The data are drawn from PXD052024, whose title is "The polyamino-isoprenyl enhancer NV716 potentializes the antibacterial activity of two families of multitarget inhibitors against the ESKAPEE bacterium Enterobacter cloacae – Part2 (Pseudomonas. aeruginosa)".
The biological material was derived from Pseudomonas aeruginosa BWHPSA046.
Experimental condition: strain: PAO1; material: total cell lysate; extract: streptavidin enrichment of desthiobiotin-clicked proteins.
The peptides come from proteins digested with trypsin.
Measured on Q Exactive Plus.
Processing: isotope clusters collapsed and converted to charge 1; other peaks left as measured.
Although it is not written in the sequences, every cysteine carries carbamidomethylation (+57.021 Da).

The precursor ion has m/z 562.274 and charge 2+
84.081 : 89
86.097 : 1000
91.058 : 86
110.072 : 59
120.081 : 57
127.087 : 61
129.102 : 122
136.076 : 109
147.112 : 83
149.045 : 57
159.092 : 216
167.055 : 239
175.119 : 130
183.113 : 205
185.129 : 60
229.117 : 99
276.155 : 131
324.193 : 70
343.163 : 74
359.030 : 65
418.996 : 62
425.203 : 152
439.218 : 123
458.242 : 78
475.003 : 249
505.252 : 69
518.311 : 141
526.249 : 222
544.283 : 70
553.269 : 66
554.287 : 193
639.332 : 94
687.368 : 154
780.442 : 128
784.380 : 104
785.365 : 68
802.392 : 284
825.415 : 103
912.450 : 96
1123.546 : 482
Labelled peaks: 147.112: y1 +K, 276.155: y2 +E, 439.218: y3 +Y, 526.249: y4 +S, 639.332: y5 +L, 825.415: y6 +W, 912.450: y7 +S, 505.252: y8++ +P, 129.102: y1-H2O, 553.269: parent-H2O++, 1123.546: parent, 84.081: imm. K-NH3, 86.097: imm. L/I, 136.076: imm. Y, 159.092: imm. W
Top hit: NPSWLSYEK, 0.99
Matched intensity: 51%; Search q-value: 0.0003; Measured neutral mass: 1122.533 Da; Residues whose order the peaks leave open: none